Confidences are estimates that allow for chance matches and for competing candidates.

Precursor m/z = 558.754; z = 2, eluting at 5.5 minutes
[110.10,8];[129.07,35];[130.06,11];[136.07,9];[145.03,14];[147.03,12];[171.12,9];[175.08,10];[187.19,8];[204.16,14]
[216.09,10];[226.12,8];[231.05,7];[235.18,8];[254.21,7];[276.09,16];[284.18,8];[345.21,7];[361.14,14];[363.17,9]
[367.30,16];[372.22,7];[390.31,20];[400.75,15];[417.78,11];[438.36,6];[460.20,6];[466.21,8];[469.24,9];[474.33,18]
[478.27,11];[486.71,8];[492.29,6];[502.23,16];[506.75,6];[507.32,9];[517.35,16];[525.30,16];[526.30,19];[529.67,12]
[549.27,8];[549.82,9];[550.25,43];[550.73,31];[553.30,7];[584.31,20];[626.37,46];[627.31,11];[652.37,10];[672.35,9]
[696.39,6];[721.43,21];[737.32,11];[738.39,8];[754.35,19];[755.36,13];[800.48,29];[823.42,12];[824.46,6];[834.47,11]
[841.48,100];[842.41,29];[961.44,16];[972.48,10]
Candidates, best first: {"SGMSQTGTYGK": 0.99}
Calculated mass: 1115.4917 Da
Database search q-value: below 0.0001
Protein's organism: Nitrosopumilus maritimus
Precursor neutral mass: 1115.493 Da
Assigned peaks: 129.07 = y(1)-H2O, 136.07 = immonium Y, 145.03 = b(2), 147.03 = y(1), 204.16 = y(2), 254.21 = y(5)-H2O++, 276.09 = b(3), 345.21 = b(4)-H2O, 363.17 = b(4), 367.30 = y(3), 486.71 = y(9)++, 507.32 = y(5)-H2O, 525.30 = y(5), 549.82 = p-H2O++, 550.73 = p-NH3++, 626.37 = y(6), 627.31 = y(6) isotope, 754.35 = y(7), 823.42 = y(8)-H2O, 841.48 = y(8), 842.41 = y(8) isotope, 972.48 = y(9)

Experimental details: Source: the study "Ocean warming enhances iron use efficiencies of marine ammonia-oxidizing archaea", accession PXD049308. The sample under study is from Nitrosopumilus maritimus SCM1. Sample conditions: strain: SCM1; material: whole cells; medium: trace metal clean medium with 1 mM ammonia. The protein sample was treated with trypsin for digestion. Recorded on Orbitrap Fusion. MS2 resolution: low (0.5 m/z tolerance).